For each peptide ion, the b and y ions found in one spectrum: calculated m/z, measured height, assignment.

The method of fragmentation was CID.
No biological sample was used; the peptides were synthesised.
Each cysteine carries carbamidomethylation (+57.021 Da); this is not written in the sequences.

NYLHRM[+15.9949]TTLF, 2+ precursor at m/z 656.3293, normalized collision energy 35
278.114 10 b2+
279.170 5 y2+
380.218 1 y3+
391.198 17 b3+
416.200 2 b6++
461.234 8 y7++
466.724 8 b7++
481.266 2 y4+
517.248 36 b8++
517.776 39 y8++
528.257 17 b4+
573.790 100 b9++
599.308 10 y9++
628.301 3 y5+
684.358 7 b5+
784.402 20 y6+
831.393 4 b6+
921.461 35 y7+
932.441 7 b7+
1033.488 5 b8+
1034.545 15 y8+
1146.572 2 b9+

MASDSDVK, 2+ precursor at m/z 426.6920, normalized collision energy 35
147.113 4 y1+
203.085 27 b2+
224.624 2 y4++
246.181 26 y2+
290.117 4 b3+
325.653 8 y6++
361.208 3 y3+
405.144 18 b4+
448.240 4 y4+
492.176 3 b5+
563.267 5 y5+
607.203 24 b6+
650.299 100 y6+
706.271 4 b7+
721.336 38 y7+

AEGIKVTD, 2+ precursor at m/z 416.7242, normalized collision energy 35
134.045 6 y1+
201.087 45 b2+
235.092 5 y2+
258.108 3 b3+
288.174 1 y5++
334.161 1 y3+
350.205 2 b7++
371.193 10 b4+
381.206 4 y7++
462.256 15 y4+
499.287 2 b5+
575.340 3 y5+
598.356 7 b6+
632.361 100 y6+
699.404 17 b7+

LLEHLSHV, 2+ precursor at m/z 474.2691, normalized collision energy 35
227.175 34 b2+
228.134 6 y4++
247.142 1 b4++
255.145 13 y2+
296.664 12 y5++
342.177 27 y3+
356.218 8 b3+
361.185 37 y6++
415.730 100 b7++
417.727 55 y7++
455.261 27 y4+
493.277 12 b4+
592.320 50 y5+
606.361 15 b5+
693.393 11 b6+
721.363 87 y6+
830.452 15 b7+
834.447 8 y7+

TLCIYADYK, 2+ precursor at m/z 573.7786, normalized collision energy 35
215.139 17 b2+
310.176 13 y2+
375.170 10 b3+
425.203 5 y3+
466.713 51 y7++
488.254 7 b4+
496.240 9 y4+
523.255 4 y8++
651.317 3 b5+
659.304 29 y5+
722.354 3 b6+
772.388 30 y6+
837.381 10 b7+
932.418 100 y7+
1000.444 2 b8+

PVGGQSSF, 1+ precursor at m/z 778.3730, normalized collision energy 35
253.118 3 y2+
254.150 10 b3+
311.171 9 b4+
340.150 10 y3+
439.230 100 b5+
468.209 13 y4+
525.230 8 y5+
526.262 51 b6+
582.252 56 y6+
613.294 59 b7+
681.320 22 y7+